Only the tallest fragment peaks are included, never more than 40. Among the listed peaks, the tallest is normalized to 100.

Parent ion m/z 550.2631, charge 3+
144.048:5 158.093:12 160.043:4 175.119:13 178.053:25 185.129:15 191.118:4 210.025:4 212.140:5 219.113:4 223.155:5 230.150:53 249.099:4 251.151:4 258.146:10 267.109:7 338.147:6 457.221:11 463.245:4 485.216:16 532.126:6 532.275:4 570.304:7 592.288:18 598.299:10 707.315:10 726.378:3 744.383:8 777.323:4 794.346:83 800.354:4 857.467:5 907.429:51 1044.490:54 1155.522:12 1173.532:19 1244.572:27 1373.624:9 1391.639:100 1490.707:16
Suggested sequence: [Carbamidomethyl]-TVFAEHISDEC[Carbamidomethyl]KR - 0.80
Measured neutral mass: 1647.767 Da
Explained peaks:
144.048 5 ?
158.093 12 y1-NH3
160.043 4 ?
175.119 13 y1
178.053 25 ?
185.129 15 ?
191.118 4 int FA-CO
210.025 4 ?
212.140 5 ?
219.113 4 int FA
223.155 5 int HI-CO
230.150 53 a2
249.099 4 int EH-H2O
251.151 4 int HI
258.146 10 b2
267.109 7 int EH
338.147 6 int AEH
457.221 11 ?
463.245 4 y3
485.216 16 int FAEH
532.126 6 ?
532.275 4 ?
570.304 7 ?
592.288 18 y4
598.299 10 ?
707.315 10 y5
726.378 3 ?
744.383 8 ?
777.323 4 y6-NH3
794.346 83 y6
800.354 4 ?
857.467 5 ?
907.429 51 y7
1044.490 54 y8
1155.522 12 y9-H2O
1173.532 19 y9
1244.572 27 y10
1373.624 9 y11-H2O
1391.639 100 y11
1490.707 16 y12

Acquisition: Origin (species): Mus musculus. Conditions of this sample: strain: EGFP-SSC cell line; material: spermatogonial stem cell lysate; treatment: H3S10ph peptide bait; time: 48 h differentiation co-culture; extract: biotin-streptavidin peptide pull-down, on-bead digest. The proteins underwent trypsin digestion. Mass spectrometer used: Orbitrap Fusion Lumos. Note that fragments of known charge are reported as if singly charged.